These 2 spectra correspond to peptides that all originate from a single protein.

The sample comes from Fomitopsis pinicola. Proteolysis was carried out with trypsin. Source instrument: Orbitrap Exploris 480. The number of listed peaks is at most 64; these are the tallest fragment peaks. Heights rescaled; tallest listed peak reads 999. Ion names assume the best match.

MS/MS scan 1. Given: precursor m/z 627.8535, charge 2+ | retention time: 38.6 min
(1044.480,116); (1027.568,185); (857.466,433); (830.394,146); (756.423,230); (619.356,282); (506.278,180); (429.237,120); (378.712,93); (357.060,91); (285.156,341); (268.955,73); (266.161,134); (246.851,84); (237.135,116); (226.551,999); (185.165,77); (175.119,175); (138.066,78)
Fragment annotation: 175.119 is y1 | 506.278 is y4 | 619.356 is y5 | 756.423 is y6 | 378.712 is y6 2+ | 857.466 is y7 | 429.237 is y7 2+ | 1027.568 is y9 | 285.156 is b3
Possible peptides:
1) LNGITHITVMR, probability 99%

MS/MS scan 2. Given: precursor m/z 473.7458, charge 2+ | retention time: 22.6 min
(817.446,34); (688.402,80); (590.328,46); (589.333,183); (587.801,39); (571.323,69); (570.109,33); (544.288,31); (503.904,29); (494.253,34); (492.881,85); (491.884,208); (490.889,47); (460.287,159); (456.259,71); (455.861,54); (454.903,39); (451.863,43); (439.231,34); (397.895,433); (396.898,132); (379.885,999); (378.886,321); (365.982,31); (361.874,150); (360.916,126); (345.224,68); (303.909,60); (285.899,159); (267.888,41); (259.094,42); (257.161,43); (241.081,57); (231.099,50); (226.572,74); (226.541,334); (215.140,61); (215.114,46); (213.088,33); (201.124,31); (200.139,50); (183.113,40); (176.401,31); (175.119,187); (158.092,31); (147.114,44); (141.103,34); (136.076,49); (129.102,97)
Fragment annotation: 175.119 is y1 | 460.287 is y4 | 589.333 is y5 | 688.402 is y6 | 817.446 is y7 | 259.094 is b2 | 158.092 is y1-NH3 | 257.161 is y2-NH3 | 571.323 is y5-H2O | 241.081 is b2-H2O | 231.099 is a2
Possible peptides:
1) EEVESVVR, probability 99%

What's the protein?
Cytochrome P450 (FOMPIDRAFT_132141, S8F2E8, Fomitopsis schrenkii).

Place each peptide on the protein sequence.
EEVESVVR (322-329), LNGITHITVMR (354-364).

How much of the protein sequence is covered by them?
Coverage by residue: 19 of 499 (4%).